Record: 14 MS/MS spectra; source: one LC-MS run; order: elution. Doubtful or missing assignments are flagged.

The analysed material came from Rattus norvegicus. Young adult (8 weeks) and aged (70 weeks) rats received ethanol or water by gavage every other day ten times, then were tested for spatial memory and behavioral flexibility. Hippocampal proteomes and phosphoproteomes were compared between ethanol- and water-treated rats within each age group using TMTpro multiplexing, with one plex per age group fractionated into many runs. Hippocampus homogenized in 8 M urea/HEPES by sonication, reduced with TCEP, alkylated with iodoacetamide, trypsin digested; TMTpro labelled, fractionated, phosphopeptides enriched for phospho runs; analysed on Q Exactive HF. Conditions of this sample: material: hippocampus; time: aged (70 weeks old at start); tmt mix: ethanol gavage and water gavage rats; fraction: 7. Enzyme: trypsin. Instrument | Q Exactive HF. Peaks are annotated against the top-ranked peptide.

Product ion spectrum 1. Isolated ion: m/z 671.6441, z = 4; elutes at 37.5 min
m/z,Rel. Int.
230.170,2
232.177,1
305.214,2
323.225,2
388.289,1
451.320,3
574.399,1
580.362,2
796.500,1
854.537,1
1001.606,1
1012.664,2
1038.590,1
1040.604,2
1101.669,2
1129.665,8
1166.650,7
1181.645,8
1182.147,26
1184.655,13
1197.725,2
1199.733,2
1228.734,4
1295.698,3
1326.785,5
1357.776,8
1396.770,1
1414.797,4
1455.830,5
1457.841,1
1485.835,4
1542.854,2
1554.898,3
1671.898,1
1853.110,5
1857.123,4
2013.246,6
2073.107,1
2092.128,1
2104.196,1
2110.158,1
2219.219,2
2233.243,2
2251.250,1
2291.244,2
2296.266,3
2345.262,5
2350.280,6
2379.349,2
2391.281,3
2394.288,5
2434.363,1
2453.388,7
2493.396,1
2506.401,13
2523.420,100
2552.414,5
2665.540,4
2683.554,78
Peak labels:
451.320 y1 +K[TMTpro]
580.362 y2 +E
1012.664 y3 +K[TMTpro]
1326.785 y7
1455.830 y8 +E
1554.898 y9 +V
2110.158 y15
574.399 b2 +[TMTpro]-LR
1001.606 b7
1129.665 b8 +Q
1228.734 b9 +V
1357.776 b10 +E
1414.797 b11 +G
1485.835 b12 +A
1542.854 b13 +G
1671.898 b14 +E
2104.196 b15 +K[TMTpro]
2233.243 b16 +E
796.500 b5-NH3
1101.669 a8
1457.841 a12
2683.554 precursor
305.214 intact tag
Likeliest peptide: [TMTpro]-LRPAATSQVEGAGEK[TMTpro]EK[TMTpro] [99%]
Mods: a TMTpro tag on the N-terminus, a TMTpro tag on K15 and a TMTpro tag on K17; From protein: Zinc finger protein 512 (Zfp512, A0A8I6A0X6); Position in protein: 83-99

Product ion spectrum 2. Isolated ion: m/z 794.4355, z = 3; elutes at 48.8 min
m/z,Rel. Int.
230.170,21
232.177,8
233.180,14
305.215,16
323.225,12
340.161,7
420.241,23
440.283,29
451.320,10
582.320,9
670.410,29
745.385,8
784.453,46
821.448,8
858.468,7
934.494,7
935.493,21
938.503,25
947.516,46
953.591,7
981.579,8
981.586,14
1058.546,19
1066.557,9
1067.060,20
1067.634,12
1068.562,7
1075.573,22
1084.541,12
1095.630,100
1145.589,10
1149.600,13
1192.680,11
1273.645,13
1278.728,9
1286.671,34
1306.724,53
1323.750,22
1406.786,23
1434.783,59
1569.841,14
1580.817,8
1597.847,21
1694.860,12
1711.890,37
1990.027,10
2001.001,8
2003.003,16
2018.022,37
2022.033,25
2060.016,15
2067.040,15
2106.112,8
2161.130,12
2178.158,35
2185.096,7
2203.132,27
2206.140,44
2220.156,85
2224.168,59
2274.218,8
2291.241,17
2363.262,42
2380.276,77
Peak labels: -
Likeliest peptide: no peptide assigned

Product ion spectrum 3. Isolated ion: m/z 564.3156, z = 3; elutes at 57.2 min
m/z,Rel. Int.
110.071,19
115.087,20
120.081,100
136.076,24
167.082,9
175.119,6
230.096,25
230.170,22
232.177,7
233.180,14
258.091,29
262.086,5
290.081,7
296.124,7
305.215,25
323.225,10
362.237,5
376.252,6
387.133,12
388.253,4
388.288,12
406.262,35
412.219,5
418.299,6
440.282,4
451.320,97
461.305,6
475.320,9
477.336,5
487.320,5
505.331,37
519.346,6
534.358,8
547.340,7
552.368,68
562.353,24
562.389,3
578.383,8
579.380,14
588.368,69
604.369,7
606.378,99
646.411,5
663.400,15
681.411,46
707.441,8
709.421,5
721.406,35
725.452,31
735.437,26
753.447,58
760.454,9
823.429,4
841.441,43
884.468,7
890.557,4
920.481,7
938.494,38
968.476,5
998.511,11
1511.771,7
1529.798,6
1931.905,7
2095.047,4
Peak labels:
451.320 y1 +K[TMTpro]
552.368 y2 +T
681.411 y3 +E
841.441 y4 +C[Carbamidomethyl]
938.494 y5 +P
406.262 b1 +[TMTpro]-T
505.331 b2 +V
606.378 b3 +T
753.447 b4 +F
534.358 y2-H2O
663.400 y3-H2O
823.429 y4-H2O
412.219 y4-H2O++
920.481 y5-H2O
487.320 b2-H2O
588.368 b3-H2O
735.437 b4-H2O
477.336 a2
578.383 a3
725.452 a4
230.096 PC[Carbamidomethyl]-CO internal
258.091 PC[Carbamidomethyl] internal
262.086 C[Carbamidomethyl]E-CO internal
290.081 C[Carbamidomethyl]E internal
387.133 PC[Carbamidomethyl]E internal
120.081 immonium F
305.215 intact tag
Likeliest peptide: [TMTpro]-TVTFPC[Carbamidomethyl]ETK[TMTpro] [99%]
Mods: a TMTpro tag on the N-terminus, carbamidomethylation on C6 and a TMTpro tag on K9; From protein: Roundabout guidance receptor 2 (Robo2, A0ABK0LCL0); Position in protein: 330-338

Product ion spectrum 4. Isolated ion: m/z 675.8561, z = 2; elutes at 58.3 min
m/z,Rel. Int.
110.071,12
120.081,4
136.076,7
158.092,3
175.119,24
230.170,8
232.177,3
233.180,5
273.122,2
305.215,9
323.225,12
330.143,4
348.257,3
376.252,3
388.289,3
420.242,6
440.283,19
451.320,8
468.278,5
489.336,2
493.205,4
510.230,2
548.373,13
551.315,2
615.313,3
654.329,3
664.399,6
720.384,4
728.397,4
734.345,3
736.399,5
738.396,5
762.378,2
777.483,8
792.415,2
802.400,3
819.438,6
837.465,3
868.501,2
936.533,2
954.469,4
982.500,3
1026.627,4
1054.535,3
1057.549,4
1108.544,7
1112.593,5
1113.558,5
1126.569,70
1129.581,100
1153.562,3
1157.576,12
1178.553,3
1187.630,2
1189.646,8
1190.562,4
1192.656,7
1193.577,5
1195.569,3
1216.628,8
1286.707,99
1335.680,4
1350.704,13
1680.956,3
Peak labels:
175.119 y1 +R
510.230 y4 +YGD
736.399 y6 +LL
468.278 b1 +[TMTpro]-Y
615.313 b2 +M[Oxidation]
728.397 b3 +L
158.092 y1-NH3
273.122 y2-NH3
330.143 y3-NH3
493.205 y4-NH3
819.438 y7-CH4SO
551.315 b2-CH4SO
664.399 b3-CH4SO
777.483 b4-CH4SO
1112.593 b7-CH4SO
440.283 a1
1350.704 precursor
136.076 immonium Y
305.215 intact tag
Likeliest peptide: [TMTpro]-YM[Oxidation]LLYGDR [90%]
Mods: a TMTpro tag on the N-terminus and oxidation on M2; From protein: Contactin-associated protein 1 (Cntnap1, P97846); Position in protein: 101-108

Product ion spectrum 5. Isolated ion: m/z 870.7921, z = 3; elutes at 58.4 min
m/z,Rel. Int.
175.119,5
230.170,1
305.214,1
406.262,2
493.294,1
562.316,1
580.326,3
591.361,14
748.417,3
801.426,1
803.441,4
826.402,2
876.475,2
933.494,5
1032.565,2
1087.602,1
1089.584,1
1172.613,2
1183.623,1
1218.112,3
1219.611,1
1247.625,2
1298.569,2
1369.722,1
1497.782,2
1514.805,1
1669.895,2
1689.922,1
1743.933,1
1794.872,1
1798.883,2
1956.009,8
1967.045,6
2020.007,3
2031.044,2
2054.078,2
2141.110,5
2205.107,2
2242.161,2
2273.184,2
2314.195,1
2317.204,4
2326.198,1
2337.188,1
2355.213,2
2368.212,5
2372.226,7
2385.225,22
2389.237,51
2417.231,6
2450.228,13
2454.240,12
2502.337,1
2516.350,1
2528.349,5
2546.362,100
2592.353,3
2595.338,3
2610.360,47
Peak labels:
175.119 y1 +R
591.361 y5
803.441 y7 +PD
2031.044 y20
2205.107 y22 +SS
406.262 b1 +[TMTpro]-T
493.294 b2 +S
580.326 b3 +S
748.417 b5 +PA
876.475 b6 +Q
933.494 b7 +G
1032.565 b8 +V
1089.584 b9 +G
2020.007 b18
2337.188 b21 +LGF
1247.625 y11-NH3
1514.805 y15-CH4SO
1967.045 y20-CH4SO
2054.078 y21-CH4SO
2141.110 y22-CH4SO
562.316 b3-H2O
1743.933 b16-CH4SO
1956.009 b18-CH4SO
2273.184 b21-CH4SO
2610.360 precursor
305.214 intact tag
Likeliest peptide: [TMTpro]-TSSPAQGVGASVSAM[Oxidation]RPDLGFVR [90%]
Mods: a TMTpro tag on the N-terminus and oxidation on M15; From protein: Plasmolipin (Pllp, P47987); Position in protein: 12-34

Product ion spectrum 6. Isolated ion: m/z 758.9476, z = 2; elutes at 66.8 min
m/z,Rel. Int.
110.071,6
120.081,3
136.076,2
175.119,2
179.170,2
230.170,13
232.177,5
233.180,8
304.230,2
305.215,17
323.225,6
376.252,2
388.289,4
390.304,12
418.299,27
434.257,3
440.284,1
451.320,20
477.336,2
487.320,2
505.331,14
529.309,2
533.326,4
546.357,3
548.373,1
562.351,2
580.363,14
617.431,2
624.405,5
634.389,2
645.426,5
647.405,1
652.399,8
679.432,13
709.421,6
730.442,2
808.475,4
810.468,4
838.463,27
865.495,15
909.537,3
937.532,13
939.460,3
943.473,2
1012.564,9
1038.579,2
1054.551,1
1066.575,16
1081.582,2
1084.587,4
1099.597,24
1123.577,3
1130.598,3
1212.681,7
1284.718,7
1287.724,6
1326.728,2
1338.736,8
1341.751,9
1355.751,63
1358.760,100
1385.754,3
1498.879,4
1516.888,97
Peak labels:
451.320 y1 +K[TMTpro]
580.363 y2 +E
1099.597 y7
418.299 b1 +[TMTpro]-L
562.351 b3 +GS
709.421 b4 +F
937.532 b6 +VE
1066.575 b7 +E
1081.582 y7-H2O
390.304 a1
909.537 a6
1038.579 a7
1516.888 precursor
120.081 immonium F
305.215 intact tag
Likeliest peptide: [TMTpro]-LGSFVEEK[TMTpro] [70%]; else [TMTpro]-GLSFEVEK[TMTpro] [5%]; else another sequence or form [25%]

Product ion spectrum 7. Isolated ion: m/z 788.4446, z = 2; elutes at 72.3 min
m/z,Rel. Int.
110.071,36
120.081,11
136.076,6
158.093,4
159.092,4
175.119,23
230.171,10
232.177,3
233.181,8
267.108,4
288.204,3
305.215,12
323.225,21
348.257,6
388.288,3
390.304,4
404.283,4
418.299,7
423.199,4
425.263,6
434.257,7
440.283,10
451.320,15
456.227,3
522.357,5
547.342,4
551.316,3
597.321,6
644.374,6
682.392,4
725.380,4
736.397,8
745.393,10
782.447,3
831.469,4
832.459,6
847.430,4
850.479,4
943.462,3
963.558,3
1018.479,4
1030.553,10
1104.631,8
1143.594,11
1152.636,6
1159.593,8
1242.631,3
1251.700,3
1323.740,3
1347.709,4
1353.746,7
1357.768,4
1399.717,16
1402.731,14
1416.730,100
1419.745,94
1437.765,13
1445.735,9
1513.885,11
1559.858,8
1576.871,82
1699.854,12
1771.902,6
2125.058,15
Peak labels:
175.119 y1 +R
288.204 y2 +L
425.263 y3 +H
418.299 b1 +[TMTpro]-L
547.342 b2 +E
158.093 y1-NH3
390.304 a1
110.071 immonium H
120.081 immonium F
305.215 intact tag
Likeliest peptide: [TMTpro]-LESFIQEHLR [90%]
Mods: a TMTpro tag on the N-terminus; From protein: CD151 antigen (Cd151, Q9QZA6); Position in protein: 212-221

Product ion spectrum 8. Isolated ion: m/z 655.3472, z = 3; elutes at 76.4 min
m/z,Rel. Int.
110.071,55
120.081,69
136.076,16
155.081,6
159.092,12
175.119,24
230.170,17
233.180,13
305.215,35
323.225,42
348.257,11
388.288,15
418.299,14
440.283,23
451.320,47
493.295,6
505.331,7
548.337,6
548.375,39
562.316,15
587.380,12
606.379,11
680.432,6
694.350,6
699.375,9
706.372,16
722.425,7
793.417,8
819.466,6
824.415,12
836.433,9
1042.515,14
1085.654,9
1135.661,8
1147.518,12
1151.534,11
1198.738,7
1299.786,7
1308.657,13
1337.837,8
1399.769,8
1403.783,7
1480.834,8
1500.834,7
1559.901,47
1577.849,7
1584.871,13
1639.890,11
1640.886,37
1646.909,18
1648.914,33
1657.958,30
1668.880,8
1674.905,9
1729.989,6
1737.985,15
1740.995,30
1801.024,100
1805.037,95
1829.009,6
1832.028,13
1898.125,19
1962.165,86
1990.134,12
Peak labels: -
Likeliest peptide: no reliable match

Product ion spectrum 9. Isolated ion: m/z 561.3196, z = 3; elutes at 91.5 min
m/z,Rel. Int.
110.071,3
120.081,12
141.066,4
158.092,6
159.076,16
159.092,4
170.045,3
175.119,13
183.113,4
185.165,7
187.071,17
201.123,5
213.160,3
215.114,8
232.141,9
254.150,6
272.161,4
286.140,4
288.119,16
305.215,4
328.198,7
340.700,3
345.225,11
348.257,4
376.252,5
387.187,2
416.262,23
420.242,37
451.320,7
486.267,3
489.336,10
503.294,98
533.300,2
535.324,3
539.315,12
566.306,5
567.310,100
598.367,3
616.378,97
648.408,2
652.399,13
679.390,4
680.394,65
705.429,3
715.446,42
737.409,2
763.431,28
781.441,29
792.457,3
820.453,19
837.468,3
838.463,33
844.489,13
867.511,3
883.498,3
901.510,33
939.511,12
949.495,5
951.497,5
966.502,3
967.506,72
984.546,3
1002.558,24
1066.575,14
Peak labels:
175.119 y1 +R
232.141 y2 +G
345.225 y3 +L
416.262 y4 +A
503.294 y5 +S
616.378 y6 +I
715.446 y7 +V
844.489 y8 +E
901.510 y9 +G
1002.558 y10 +T
420.242 b1 +[TMTpro]-D
567.310 b2 +F
680.394 b3 +I
781.441 b4 +T
838.463 b5 +G
967.506 b6 +E
1066.575 b7 +V
158.092 y1-NH3
215.114 y2-NH3
328.198 y3-NH3
486.267 y5-NH3
598.367 y6-H2O
883.498 y9-H2O
984.546 y10-H2O
763.431 b4-H2O
820.453 b5-H2O
949.495 b6-H2O
539.315 a2
652.399 a3
939.511 a6
141.066 TG-H2O internal
159.076 TG internal
183.113 IS-H2O internal
185.165 VI-CO internal
187.071 GE internal
201.123 IS internal
213.160 VI internal
254.150 ITG-H2O internal
272.161 ITG internal
286.140 GEV internal
288.119 TGE internal
387.187 TGEV internal
120.081 immonium F
305.215 intact tag
Likeliest peptide: [TMTpro]-DFITGEVISALGR [99%]
Mods: a TMTpro tag on the N-terminus; From protein: Actin binding LIM protein family, member 3 (Ablim3, A0ABK0M3S5); Position in protein: 84-96

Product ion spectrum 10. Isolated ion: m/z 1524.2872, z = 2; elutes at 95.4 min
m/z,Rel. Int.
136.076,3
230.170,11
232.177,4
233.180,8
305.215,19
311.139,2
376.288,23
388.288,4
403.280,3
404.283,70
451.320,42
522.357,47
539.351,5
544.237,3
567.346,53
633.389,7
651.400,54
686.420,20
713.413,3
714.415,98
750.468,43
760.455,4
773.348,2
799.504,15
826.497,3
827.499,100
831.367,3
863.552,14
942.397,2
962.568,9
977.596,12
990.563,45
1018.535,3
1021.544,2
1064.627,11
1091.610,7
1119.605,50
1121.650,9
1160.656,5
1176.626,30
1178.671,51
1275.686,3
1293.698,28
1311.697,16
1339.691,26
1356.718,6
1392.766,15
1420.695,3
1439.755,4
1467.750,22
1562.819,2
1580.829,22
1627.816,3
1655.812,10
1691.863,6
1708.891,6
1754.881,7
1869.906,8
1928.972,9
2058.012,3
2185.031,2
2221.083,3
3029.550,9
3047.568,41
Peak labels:
451.320 y1 +K[TMTpro]
522.357 y2 +A
651.400 y3 +E
750.468 y4 +V
863.552 y5 +I
977.596 y6 +N
1064.627 y7 +S
1121.650 y8 +G
1178.671 y9 +G
1293.698 y10 +D
1392.766 y11 +V
1580.829 y13 +GM
1708.891 y14 +Q
1928.972 y16 +GY
2058.012 y17 +E
2221.083 y18 +Y
404.283 b1 +[TMTpro]-V
567.346 b2 +Y
714.415 b3 +F
827.499 b4 +I
990.563 b5 +Y
1119.605 b6 +E
1176.626 b7 +G
1339.691 b8 +Y
1467.750 b9 +Q
1655.812 b11 +GM
1754.881 b12 +V
1869.906 b13 +D
2185.031 b17
633.389 y3-H2O
1160.656 y9-H2O
1275.686 y10-H2O
1562.819 y13-H2O
1691.863 y14-NH3
376.288 a1
539.351 a2
686.420 a3
799.504 a4
962.568 a5
1091.610 a6
1311.697 a8
1439.755 a9
1627.816 a11
3047.568 precursor
311.139 YF internal
136.076 immonium Y
305.215 intact tag
Likeliest peptide: [TMTpro]-VYFIYEGYQGMVDGGSNIVEAK[TMTpro] [99%]
Mods: a TMTpro tag on the N-terminus and a TMTpro tag on K22; From protein: ATP-dependent 6-phosphofructokinase, platelet type (Pfkp, P47860); Position in protein: 57-78

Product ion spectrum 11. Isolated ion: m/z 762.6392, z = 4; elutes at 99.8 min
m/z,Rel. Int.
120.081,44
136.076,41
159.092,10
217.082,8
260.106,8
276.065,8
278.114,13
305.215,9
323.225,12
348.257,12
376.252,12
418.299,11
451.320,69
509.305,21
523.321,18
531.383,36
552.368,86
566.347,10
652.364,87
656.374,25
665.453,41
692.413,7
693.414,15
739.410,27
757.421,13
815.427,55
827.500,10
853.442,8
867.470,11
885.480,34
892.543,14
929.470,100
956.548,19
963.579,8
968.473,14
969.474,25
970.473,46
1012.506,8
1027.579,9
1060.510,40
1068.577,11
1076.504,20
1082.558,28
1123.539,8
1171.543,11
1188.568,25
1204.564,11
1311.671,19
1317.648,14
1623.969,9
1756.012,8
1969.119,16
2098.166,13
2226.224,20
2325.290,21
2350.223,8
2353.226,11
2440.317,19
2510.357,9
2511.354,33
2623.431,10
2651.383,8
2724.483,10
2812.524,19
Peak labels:
451.320 y1 +K[TMTpro]
552.368 y2 +T
665.453 y3 +L
956.548 y6 +GSM[Oxidation]
1027.579 y7 +A
376.252 b1 +[TMTpro]-A
523.321 b2 +F
652.364 b3 +E
815.427 b4 +Y
929.470 b5 +N
1060.510 b6 +M
1188.568 b7 +Q
892.543 y6-CH4SO
963.579 y7-CH4SO
1171.543 b7-NH3
348.257 a1
217.082 SE internal
260.106 MQ internal
278.114 YN internal
120.081 immonium F
136.076 immonium Y
305.215 intact tag
Likeliest peptide: [TMTpro]-AFEYNMQIFSELDQAGSM[Oxidation]LTK[TMTpro] [99%]
Mods: a TMTpro tag on the N-terminus, oxidation on M18 and a TMTpro tag on K21; From protein: Heme oxygenase 2 (Hmox2, P23711); Position in protein: 225-245

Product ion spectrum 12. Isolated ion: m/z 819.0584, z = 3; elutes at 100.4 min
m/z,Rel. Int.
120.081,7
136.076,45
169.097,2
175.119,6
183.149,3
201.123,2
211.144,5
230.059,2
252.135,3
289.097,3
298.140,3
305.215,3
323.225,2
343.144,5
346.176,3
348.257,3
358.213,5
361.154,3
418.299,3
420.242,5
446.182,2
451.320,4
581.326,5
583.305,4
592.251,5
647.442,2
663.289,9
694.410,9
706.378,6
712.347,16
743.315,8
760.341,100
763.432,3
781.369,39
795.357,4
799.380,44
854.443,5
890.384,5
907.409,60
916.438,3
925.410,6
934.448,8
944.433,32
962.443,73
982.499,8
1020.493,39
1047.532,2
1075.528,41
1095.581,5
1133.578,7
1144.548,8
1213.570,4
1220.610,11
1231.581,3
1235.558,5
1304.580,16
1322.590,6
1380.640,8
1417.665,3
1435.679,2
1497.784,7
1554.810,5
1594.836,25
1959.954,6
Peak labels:
175.119 y1 +R
592.251 y4 +EC[Carbamidomethyl]Q
663.289 y5 +A
760.341 y6 +P
907.409 y7 +F
1020.493 y8 +L
1133.578 y9 +L
1220.610 y10 +S
1380.640 y11 +C[Carbamidomethyl]
420.242 b1 +[TMTpro]-D
583.305 b2 +Y
712.347 b3 +E
799.380 b4 +S
962.443 b5 +Y
1075.528 b6 +L
1235.558 b7 +C[Carbamidomethyl]
1322.590 b8 +S
1435.679 b9 +L
446.182 y3-NH3
743.315 y6-NH3
890.384 y7-NH3
781.369 b4-H2O
944.433 b5-H2O
1304.580 b8-H2O
1417.665 b9-H2O
934.448 a5
1047.532 a6
169.097 PA internal
201.123 SL internal
289.097 C[Carbamidomethyl]Q internal
298.140 PAE internal
343.144 LC[Carbamidomethyl]S-H2O internal
358.213 LFP internal
361.154 LC[Carbamidomethyl]S internal
120.081 immonium F
136.076 immonium Y
305.215 intact tag
Likeliest peptide: [TMTpro]-DYESYLC[Carbamidomethyl]SLLFPAEC[Carbamidomethyl]QR [99%]
Mods: a TMTpro tag on the N-terminus, carbamidomethylation on C7 and carbamidomethylation on C15; From protein: NADH dehydrogenase (ubiquinone) complex I, assembly factor 6 (Ndufaf6, D3ZN43); Position in protein: 69-85

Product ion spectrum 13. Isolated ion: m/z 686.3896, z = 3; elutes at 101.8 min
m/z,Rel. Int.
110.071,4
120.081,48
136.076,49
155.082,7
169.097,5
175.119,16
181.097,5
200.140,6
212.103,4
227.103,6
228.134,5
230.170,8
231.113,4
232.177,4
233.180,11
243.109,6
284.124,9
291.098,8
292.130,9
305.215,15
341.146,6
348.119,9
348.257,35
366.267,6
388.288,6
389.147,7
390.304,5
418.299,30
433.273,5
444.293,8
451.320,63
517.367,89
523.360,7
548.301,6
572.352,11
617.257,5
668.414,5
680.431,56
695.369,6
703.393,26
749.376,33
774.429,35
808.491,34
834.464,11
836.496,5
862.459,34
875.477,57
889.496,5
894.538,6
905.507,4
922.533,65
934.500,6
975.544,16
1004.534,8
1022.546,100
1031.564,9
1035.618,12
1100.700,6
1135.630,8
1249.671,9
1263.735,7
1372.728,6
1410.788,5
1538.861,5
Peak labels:
175.119 y1 +R
444.293 y4 +AVV
572.352 y5 +Q
703.393 y6 +M
774.429 y7 +A
875.477 y8 +T
1022.546 y9 +F
1135.630 y10 +I
1249.671 y11 +N
418.299 b1 +[TMTpro]-L
517.367 b2 +V
680.431 b3 +Y
808.491 b4 +Q
922.533 b5 +N
1035.618 b6 +I
1004.534 y9-H2O
905.507 b5-NH3
390.304 a1
894.538 a5
200.140 NI-CO internal
228.134 NI internal
243.109 QN internal
292.130 YQ internal
120.081 immonium F
136.076 immonium Y
305.215 intact tag
Likeliest peptide: [TMTpro]-LVYQNIFTAMQAVVR [99%]
Mods: a TMTpro tag on the N-terminus; From protein: Guanine nucleotide-binding protein subunit alpha-11 (Gna11, Q9JID2); Position in protein: 78-92

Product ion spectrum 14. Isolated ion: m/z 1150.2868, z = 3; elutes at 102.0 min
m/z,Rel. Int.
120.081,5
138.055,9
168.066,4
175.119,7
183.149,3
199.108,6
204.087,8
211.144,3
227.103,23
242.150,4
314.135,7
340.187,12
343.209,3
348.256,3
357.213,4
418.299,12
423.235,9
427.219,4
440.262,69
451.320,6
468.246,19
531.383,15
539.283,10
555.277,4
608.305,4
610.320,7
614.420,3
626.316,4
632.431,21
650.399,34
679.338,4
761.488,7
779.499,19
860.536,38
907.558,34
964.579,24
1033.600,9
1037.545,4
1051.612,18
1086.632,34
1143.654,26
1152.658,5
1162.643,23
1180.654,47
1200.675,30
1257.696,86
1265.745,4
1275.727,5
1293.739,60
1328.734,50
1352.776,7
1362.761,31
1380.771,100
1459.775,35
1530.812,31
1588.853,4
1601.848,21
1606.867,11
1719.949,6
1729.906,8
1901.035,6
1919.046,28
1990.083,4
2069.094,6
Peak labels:
175.119 y1 +R
343.209 y3 +PA
440.262 y4 +P
650.399 y6 +PL
860.536 y8 +PL
1086.632 y10 +PE
1143.654 y11 +G
1200.675 y12 +G
1257.696 y13 +G
1328.734 y14 +A
1459.775 y15 +M
1530.812 y16 +A
1601.848 y17 +A
1729.906 y18 +Q
2069.094 y21 +PEL
418.299 b1 +[TMTpro]-L
531.383 b2 +L
632.431 b3 +T
779.499 b4 +F
907.558 b5 +Q
964.579 b6 +G
1051.612 b7 +S
1180.654 b8 +E
1293.739 b9 +L
1380.771 b10 +S
1606.867 b12 +PE
1719.949 b13 +L
1919.046 b15 +QA
1990.083 b16 +A
423.235 y4-NH3
614.420 b3-H2O
761.488 b4-H2O
1033.600 b7-H2O
1162.643 b8-H2O
1275.727 b9-H2O
1362.761 b10-H2O
1588.853 b12-H2O
1901.035 b15-H2O
1152.658 a8
1265.745 a9
1352.776 a10
183.149 PL-CO internal
199.108 PE-CO internal
211.144 PL internal
227.103 PE internal
242.150 LQ internal
314.135 SPE internal
340.187 PEL internal
427.219 ELSP internal
468.246 PELQ internal
539.283 PELQA internal
610.320 PELQAA internal
120.081 immonium F
Likeliest peptide: [TMTpro]-LLTFQGSELSPELQAAMAGGGPEPLPLPPAR [99%]
Mods: a TMTpro tag on the N-terminus; From protein: Caskin-2 (Caskin2, A6HKQ8); Position in protein: 663-693